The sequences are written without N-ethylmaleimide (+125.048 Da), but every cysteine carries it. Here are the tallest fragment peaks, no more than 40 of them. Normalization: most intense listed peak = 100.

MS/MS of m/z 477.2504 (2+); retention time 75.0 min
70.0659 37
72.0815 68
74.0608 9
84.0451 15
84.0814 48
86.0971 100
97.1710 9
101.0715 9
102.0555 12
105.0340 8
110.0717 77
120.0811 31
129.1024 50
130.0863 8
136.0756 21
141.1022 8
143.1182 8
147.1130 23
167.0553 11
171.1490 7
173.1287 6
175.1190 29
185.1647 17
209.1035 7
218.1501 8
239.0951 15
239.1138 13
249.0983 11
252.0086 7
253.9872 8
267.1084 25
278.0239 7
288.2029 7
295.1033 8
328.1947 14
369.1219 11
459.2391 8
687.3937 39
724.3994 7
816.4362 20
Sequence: HEWVNIR, probability 95%
Mods: none
Elemental formula: C43H64N14O11
Calculated monoisotopic mass: 952.4879 Da
Matched intensity: 50%
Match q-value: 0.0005
Assignments: 175.1190 = y1, 288.2029 = y2, 687.3937 = y5, 816.4362 = y6, 267.1084 = b2, 249.0983 = b2-H2O, 239.1138 = a2, 72.0815 = V immonium, 84.0451 = E-H2O immonium, 86.0971 = L/I immonium, 102.0555 = E immonium, 110.0717 = H immonium

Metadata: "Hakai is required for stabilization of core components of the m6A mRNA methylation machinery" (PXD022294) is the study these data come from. In terms of species, the sample is from Drosophila melanogaster. Experimental condition: strain: S2R+; material: cells; genotype: control knockdown (lacZ dsRNA). The sample was digested using trypsin. Instrument: Q Exactive Plus, HCD.